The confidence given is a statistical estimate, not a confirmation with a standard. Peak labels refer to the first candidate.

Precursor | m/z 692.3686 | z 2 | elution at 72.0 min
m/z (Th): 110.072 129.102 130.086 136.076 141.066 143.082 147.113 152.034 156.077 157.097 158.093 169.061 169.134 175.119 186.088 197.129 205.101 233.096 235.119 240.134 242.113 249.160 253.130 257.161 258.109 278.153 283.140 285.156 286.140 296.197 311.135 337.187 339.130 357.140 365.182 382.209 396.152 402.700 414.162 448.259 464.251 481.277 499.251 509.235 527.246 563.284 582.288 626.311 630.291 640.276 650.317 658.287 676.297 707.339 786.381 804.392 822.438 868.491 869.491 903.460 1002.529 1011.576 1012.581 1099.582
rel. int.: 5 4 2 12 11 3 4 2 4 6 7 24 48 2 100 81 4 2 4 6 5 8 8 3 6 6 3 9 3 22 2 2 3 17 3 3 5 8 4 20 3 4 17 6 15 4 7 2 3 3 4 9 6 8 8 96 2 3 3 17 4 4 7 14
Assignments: [(129.102, "y1-H2O"), (130.086, "y1-NH3"), (147.113, "y1"), (158.093, "a2"), (169.061, "b2-NH3"), (169.134, "internal VP-CO"), (186.088, "b2"), (197.129, "internal VP"), (242.113, "internal PGS"), (257.161, "a3"), (278.153, "y2"), (285.156, "b3"), (286.140, "internal DGL"), (296.197, "internal VPV"), (357.140, "internal PGSD"), (365.182, "b4-NH3"), (382.209, "b4"), (402.700, "y8^2"), (414.162, "internal PGSDG"), (448.259, "y4"), (464.251, "b5-NH3"), (481.277, "b5"), (527.246, "internal PGSDGL"), (563.284, "y5"), (650.317, "y6"), (707.339, "y7"), (786.381, "y8-H2O"), (804.392, "y8"), (903.460, "y9"), (1002.529, "y10"), (1099.582, "y11")]
Rank 1: ANVPVVPGSDGLMK, 99%
Bonds covered: 11 of 13
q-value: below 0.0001
Neutral mass: 1382.723 Da
Order not shown by the fragments: A1-N2, G11-L12

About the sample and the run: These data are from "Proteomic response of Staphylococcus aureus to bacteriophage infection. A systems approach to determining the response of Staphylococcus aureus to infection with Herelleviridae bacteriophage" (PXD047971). The sample material stems from Staphylococcus aureus. Conditions of this sample: strain: SA191REV (sequence type 239); material: cells; medium: LB. The digestion used trypsin. What were the spectra measured on? Q Exactive HF.